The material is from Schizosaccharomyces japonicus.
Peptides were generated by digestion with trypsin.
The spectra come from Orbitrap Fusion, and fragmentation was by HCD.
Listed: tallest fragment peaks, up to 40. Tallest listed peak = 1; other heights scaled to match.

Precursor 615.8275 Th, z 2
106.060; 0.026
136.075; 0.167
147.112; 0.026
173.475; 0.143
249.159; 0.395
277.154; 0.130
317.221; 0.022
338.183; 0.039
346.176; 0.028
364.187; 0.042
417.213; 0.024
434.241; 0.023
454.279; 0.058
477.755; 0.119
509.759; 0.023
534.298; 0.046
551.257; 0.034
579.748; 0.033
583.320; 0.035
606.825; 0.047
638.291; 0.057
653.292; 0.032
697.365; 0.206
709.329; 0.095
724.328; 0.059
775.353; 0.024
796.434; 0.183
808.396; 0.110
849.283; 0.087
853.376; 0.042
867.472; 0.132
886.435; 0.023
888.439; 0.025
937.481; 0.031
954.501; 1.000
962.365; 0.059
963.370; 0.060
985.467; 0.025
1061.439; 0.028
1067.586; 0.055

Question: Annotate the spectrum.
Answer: y1 +K (147.112), y3 +AV (317.221), y4 +H (454.279), y5 +E (583.320), y6 +N (697.365), y7 +V (796.434), y8 +A (867.472), y8(2+) (434.241), y9 +S (954.501), y9(2+) (477.755), y10 +L (1067.586), b2 +YL (277.154), b3 +S (364.187), b5 +AV (534.298), b9 (985.467), y9-NH3 (937.481), b3-H2O (346.176), b4-H2O (417.213), a2 (249.159), parent-H2O(2+) (606.825), Imm-Y (136.075)

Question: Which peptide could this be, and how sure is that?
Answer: YLSAVNEHAVK (prob. 99%)

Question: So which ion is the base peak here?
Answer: That's y9 at m/z 954.501, in other words the last 9 residues (SAVNEHAVK), charge 1+.

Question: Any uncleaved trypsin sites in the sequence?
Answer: Zero missed sites.

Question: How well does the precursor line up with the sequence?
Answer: Calc. m/z 615.8275, error 0.0 ppm.

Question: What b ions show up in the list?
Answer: b2, b3, b5 and b9.